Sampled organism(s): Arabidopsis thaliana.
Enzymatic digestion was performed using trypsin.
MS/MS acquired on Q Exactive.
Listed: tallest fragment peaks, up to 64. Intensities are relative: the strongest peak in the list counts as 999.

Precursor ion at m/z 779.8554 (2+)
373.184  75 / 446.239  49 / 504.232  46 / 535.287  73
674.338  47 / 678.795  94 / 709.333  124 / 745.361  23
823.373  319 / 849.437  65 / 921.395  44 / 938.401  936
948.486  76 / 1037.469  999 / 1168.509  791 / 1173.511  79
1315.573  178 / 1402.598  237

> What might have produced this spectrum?
GVSFMVDNC[+71.0371]STTAR - high, 90%

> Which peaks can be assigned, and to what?
373.184 b4-18 | 504.232 b5-18 | 535.287 y5 | 709.333 y6 | 823.373 y7 | 938.401 y8 | 1037.469 y9 | 1168.509 y10 | 1315.573 y11 | 1402.598 y12

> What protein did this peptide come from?
Ketol-acid reductoisomerase, chloroplastic (At3g58610, Q05758), residues 503 to 516.

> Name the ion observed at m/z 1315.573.
At m/z 1315.573 the ion is y11, which denotes the last 11 residues (FMVDNCSTTAR), charge 1+.

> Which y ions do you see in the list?
y5, y6, y7, y8, y9, y10, y11 and y12.

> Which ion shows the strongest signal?
mz=1037.469; ion=y9; description=the last 9 residues (VDNCSTTAR), charge 1+